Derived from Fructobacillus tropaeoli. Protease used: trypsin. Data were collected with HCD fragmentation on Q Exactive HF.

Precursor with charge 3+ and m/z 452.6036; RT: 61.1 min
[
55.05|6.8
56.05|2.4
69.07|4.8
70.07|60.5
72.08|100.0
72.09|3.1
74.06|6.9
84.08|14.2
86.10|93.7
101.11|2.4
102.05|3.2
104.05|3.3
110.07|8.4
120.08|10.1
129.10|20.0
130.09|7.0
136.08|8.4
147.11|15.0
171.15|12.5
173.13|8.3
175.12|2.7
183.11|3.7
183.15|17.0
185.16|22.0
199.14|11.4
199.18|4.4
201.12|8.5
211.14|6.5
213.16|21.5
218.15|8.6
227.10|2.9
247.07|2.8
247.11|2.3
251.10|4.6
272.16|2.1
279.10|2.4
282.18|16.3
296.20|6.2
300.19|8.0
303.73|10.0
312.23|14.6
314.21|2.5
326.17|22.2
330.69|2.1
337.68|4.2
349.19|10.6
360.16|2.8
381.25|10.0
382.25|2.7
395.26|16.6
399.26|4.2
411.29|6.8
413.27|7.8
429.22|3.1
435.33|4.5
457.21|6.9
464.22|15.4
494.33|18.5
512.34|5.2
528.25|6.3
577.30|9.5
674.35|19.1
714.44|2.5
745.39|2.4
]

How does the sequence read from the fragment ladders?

Precursor (3+) at m/z 452.6036: neutral mass 1354.789 Da.

The y series is read from the C-terminus and starts from water plus a proton (19.018):
y1 147.11: +128.09 = K
y2 218.15: +71.04 = A
y3 349.19: +131.04 = M
y4 464.22: +115.03 = D
y5 577.30: +113.08 = L/I
y6 674.35: +97.05 = P
y7 745.39: +71.04 = A
From the final y ion to the whole peptide (MH+): 610.41 = a stretch that the mass alone does not identify

b ladder (N-terminus first), start = proton (1.007):
b2 213.16: +212.15 = tentatively L/I + V, order unknown
b3 312.23: +99.07 = V
b4 411.29: +99.06 = V
b5 512.34: +101.05 = T

From b 512.34, y 745.39 and the neutral mass: 99.07 = V

These steps get as far as <gap 212.15>VVTVAPLDMAK, leaving the gaps open. L = Leu or Ile.

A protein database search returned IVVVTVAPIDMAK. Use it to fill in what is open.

212.15 Da is IV, whose residues add up to 212.152.
Peptide mass: 1354.789 Da (calculated).

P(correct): 0.99
Peak labels: 72.08 (Imm-V), 86.10 (Imm-L/I), 70.07 (Imm-P), 326.17 (int. PID), 185.16 (a2), 213.16 (b2), 129.10 (y1-H2O), 674.35 (y6), 494.33 (b5-H2O), 183.15 (int. PI-CO), 282.18 (int. API), 464.22 (y4), 147.11 (y1), 312.23 (b3), 84.08 (Imm-K-NH3), 171.15 (int. VV-CO), 199.14 (int. VV), 349.19 (y3), 381.25 (int. VAPI), 577.30 (y5), 218.15 (y2), 201.12 (y2-NH3), 300.19 (int. VVT), 130.09 (y1-NH3), 74.06 (y1++), 457.21 (int. PIDM), 411.29 (b4), 211.14 (int. PI), 528.25 (int. PIDMA), 512.34 (b5), 399.26 (int. VVVT), 337.68 (y6++), 104.05 (Imm-M), 247.07 (int. DM), 360.16 (int. IDM), 101.11 (Imm-K), 745.39 (y7), 272.16 (int. TVA)